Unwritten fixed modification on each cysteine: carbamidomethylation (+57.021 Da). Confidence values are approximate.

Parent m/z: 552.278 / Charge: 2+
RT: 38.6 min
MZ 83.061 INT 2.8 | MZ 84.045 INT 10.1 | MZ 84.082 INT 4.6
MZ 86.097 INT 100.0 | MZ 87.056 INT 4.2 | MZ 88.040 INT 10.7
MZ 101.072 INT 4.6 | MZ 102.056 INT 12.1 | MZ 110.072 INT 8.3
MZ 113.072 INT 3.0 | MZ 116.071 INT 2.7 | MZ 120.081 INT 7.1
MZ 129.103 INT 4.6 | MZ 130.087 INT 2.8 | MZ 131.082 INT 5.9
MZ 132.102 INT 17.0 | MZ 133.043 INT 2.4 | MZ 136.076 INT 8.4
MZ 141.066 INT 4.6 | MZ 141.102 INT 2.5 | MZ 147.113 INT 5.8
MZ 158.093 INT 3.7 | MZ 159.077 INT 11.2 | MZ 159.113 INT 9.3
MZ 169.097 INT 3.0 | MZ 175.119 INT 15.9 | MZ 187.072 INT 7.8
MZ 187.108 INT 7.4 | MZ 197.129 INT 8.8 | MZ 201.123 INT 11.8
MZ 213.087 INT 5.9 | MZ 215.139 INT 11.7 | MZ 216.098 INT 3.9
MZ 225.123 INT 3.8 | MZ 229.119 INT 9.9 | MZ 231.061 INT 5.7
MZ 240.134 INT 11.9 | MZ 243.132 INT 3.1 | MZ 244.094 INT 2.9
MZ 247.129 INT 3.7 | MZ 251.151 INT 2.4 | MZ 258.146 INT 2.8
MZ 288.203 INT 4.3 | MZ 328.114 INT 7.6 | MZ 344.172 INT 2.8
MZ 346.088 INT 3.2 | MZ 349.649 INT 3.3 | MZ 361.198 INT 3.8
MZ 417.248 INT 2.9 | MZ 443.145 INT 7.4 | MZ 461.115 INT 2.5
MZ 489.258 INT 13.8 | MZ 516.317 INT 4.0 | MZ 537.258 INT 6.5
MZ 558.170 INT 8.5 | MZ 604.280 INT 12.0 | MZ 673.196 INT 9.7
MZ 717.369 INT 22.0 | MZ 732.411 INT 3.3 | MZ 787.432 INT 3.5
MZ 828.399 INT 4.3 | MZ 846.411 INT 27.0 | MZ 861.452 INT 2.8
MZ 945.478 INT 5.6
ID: ASVELDQWR
Reliability: confident, 99%
Mods: none
Calculated mass: 1102.5407 Da
Share of listed intensity explained: 66%
Backbone bonds with an ion: 7 of 8
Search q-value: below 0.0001
Order not fixed by the main ion series: A1-S2
Labelled peaks: Imm-E-18 at 84.045; Imm-L/I at 86.097; Imm-D at 88.040; Imm-Q at 101.072; Imm-E at 102.056; a2 at 131.082; b2-18 at 141.066; y1-17 at 158.093; b2 at 159.077; int. SV-28 at 159.113; int. SV-18 at 169.097; y1 at 175.119; int. SV at 187.108; int. VE-28 at 201.123; int. EL-28 at 215.139; int. DQ-28 at 216.098; int. EL-18 at 225.123; int. VE at 229.119; b3-18 at 240.134; int. EL at 243.132; int. DQ at 244.094; b3 at 258.146; y2-17 at 344.172; y2 at 361.198; y3 at 489.258; y4 at 604.280; y5 at 717.369; y6-18 at 828.399; y6 at 846.411; y7 at 945.478

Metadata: The digestion used trypsin. The fragments were produced by HCD.